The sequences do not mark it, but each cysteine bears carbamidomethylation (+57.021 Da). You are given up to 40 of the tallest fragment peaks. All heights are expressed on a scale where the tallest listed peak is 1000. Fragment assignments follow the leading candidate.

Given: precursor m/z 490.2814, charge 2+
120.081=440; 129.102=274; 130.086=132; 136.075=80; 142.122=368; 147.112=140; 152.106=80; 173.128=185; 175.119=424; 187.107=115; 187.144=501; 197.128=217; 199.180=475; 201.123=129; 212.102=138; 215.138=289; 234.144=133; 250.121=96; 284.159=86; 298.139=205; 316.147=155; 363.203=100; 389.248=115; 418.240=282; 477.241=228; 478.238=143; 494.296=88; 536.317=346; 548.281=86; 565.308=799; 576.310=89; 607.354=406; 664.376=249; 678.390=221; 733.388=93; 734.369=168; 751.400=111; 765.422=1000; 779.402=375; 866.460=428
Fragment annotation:
m/z 120.081: immonium F
m/z 175.119: y1
m/z 187.144: a2
m/z 197.128: b2-H2O
m/z 215.138: b2
m/z 284.159: b3-H2O
m/z 389.248: y3
m/z 536.317: y4
m/z 607.354: y5
m/z 678.390: y6
m/z 765.422: y7
Likeliest peptide: ITSAAFTLR (confidence 99%)
Chemical formula: C44H74N12O13 | Monoisotopic mass: 978.5498 Da | Error: -1.6 ppm | Intensity explained: 40% | Order not shown by the fragments: I1-T2, T7-L8

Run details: The sample was prepared from Homo sapiens. The experiment used HCD for fragmentation.